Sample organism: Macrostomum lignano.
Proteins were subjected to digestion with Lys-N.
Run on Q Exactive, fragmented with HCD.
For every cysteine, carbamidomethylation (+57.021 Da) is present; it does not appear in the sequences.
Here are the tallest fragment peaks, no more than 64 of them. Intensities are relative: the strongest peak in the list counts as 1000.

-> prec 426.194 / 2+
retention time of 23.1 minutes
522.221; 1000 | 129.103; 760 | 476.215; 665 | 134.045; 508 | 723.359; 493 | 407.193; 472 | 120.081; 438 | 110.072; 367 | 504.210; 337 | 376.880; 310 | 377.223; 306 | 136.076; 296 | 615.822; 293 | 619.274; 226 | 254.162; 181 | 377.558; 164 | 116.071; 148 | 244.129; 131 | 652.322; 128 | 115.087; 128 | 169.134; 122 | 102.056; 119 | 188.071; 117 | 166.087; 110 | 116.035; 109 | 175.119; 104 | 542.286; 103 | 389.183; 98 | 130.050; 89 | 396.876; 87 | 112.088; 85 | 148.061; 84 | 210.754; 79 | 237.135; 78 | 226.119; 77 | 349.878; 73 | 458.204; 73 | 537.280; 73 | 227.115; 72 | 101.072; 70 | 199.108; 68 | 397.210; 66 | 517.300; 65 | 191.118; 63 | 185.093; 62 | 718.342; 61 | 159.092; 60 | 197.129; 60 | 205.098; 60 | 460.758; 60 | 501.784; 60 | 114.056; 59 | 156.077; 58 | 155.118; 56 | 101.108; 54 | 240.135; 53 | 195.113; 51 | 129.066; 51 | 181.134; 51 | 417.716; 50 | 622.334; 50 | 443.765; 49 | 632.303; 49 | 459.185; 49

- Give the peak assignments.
  522.221: b4+; 134.045: y1+; 407.193: b3+; 504.210: b4-H2O+; 136.076: imm(Y); 619.274: b5+; 244.129: b2+; 116.035: y1-H2O+; 389.183: b3-H2O+; 226.119: b2-H2O+; 718.342: b6+; 101.108: a1+

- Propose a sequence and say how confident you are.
  KDYDPVD
Chance of being right: 99%
Next best: none close

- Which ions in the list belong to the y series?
  y1.

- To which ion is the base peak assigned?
  m/z 522.221 is due to b4+, that is, the first 4 residues (KDYD), charge 1+.